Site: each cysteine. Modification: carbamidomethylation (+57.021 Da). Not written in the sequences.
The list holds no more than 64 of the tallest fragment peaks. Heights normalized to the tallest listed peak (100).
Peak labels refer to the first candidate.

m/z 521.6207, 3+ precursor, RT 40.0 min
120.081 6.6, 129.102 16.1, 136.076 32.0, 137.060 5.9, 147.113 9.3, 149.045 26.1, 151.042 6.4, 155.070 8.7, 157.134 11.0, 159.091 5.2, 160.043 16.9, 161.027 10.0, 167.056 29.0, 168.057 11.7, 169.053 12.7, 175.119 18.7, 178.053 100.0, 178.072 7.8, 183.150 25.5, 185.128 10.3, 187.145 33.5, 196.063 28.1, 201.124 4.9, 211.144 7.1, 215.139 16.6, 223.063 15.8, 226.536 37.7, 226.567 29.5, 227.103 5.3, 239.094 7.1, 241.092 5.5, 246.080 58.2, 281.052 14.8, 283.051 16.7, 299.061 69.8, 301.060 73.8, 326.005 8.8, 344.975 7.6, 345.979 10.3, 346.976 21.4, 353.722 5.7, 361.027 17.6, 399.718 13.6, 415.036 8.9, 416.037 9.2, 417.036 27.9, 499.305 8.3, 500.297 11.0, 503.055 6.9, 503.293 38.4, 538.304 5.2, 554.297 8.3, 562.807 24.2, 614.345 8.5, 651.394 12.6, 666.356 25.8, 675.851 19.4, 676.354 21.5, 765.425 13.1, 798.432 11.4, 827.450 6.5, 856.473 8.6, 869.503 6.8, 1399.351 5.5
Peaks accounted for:
- immonium Y, 136.076
- y1, 175.119
- b7^2, 399.718
- y5, 503.293
- b5, 538.304
- b6, 651.394
- y6, 666.356
- y7, 765.425
- b7, 798.432
Peptide call: LNRPGLM(ox)VYGGTIR, highly likely
Explained intensity: 15%; Cleavages seen: 6 of 13; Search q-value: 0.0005; Source protein: dihydroxy-acid dehydratase (FOMPIDRAFT_1139423, S8EJI8); Location: 137-150; Neutral mass: 1561.840 Da; Order not fixed by the main ion series: L1-G5, G10-I13

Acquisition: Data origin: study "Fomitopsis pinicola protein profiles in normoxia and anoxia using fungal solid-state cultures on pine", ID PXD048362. Origin (species): Fomitopsis pinicola. The protease here was trypsin. The spectra were recorded on Orbitrap Exploris 480.